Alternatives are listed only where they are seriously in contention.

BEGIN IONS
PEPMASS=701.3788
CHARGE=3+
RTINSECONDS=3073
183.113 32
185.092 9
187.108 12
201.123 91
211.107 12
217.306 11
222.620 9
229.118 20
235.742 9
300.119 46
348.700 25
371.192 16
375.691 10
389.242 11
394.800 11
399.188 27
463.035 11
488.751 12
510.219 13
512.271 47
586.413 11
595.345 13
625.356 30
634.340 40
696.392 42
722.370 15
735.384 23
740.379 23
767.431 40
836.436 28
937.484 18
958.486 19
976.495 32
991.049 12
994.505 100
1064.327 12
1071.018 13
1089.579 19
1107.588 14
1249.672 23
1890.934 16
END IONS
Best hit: EVPSDVLIAAIGTTTSSALEK (almost certain, 99%)
Chemical formula: C91H156N22O34
Theoretical neutral mass: 2101.1154 Da
Error: -0.4 ppm
Matched intensity: 67%
Cleavages seen: 10 of 20
Taxon: Chlorobaculum tepidum
Measured neutral mass: 2101.115 Da
Fragment matches: int PS 185.09, a2 201.12, b2-18 211.11, b2 229.12, int PSD 300.12, y3 389.24, int VPSD 399.19, y10-18^2+ 488.75, b5-18 510.22, int PSDVL 512.27, int PSDVLI 625.36, y6 634.34, b7-18 722.37, y7 735.38, b7 740.38, y8 836.44, y9 937.48, y10-18 976.50, y10 994.51, y11-18 1089.58, y11 1107.59, y13 1249.67

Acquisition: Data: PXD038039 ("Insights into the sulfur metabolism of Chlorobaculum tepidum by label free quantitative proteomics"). The sample was prepared from Chlorobaculum tepidum TLS. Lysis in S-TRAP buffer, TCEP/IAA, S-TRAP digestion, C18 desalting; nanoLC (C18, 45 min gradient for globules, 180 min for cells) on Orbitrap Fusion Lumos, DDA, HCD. Recorded for this sample: material: extracellular sulfur globules; time: 20 hours post incubation. Digest: trypsin. The experiment used HCD for fragmentation.